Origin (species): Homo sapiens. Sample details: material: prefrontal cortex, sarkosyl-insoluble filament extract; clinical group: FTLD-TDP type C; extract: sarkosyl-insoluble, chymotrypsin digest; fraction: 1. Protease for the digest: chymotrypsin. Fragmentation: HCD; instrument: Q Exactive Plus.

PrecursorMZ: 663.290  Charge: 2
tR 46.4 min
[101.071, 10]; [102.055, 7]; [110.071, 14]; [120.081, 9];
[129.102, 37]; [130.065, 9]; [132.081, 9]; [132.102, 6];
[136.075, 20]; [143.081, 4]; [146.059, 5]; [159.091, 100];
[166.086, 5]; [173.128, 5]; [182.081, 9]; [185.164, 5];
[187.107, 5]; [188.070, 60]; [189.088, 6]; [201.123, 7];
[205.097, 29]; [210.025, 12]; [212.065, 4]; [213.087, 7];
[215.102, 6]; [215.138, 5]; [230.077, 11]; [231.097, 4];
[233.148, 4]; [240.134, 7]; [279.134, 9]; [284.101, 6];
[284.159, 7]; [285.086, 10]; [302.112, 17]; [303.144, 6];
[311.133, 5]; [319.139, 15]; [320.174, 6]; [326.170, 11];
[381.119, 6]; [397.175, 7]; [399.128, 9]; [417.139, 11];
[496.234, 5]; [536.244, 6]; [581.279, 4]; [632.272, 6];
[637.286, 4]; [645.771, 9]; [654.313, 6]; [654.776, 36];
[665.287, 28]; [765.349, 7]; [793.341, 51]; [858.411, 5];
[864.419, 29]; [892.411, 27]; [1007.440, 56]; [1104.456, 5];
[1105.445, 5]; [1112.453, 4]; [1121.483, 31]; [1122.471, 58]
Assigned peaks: 101.07 = Q immonium, 102.06 = E immonium, 136.08 = Y immonium, 159.09 = W immonium, 187.11 = internal VD-CO, 205.10 = y1, 213.09 = internal TE-H2O, 215.10 = internal VD, 230.08 = internal DN, 231.10 = internal TE, 302.11 = y2-NH3, 303.14 = b2-NH3, 319.14 = y2, 320.17 = b2, 397.18 = b6^2+, 417.14 = y3-NH3, 536.24 = b4, 654.78 = precursor-NH3^2+, 665.29 = b5, 765.35 = a6, 793.34 = b6, 864.42 = a7, 892.41 = b7, 1007.44 = b8, 1104.46 = b9-NH3, 1121.48 = b9
Peptide: YRDTEQVDNW, probability 99%
Modified residues: none | Formula: C57H80N16O21 | Theoretical neutral mass: 1324.5684 Da | Intensity explained: 58% | Backbone bonds with an ion: 7 of 9 | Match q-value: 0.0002 | Protein match: Spectrin alpha chain, non-erythrocytic 1 (SPTAN1, Q13813) | Protein positions: 473-482 | Organism: Homo sapiens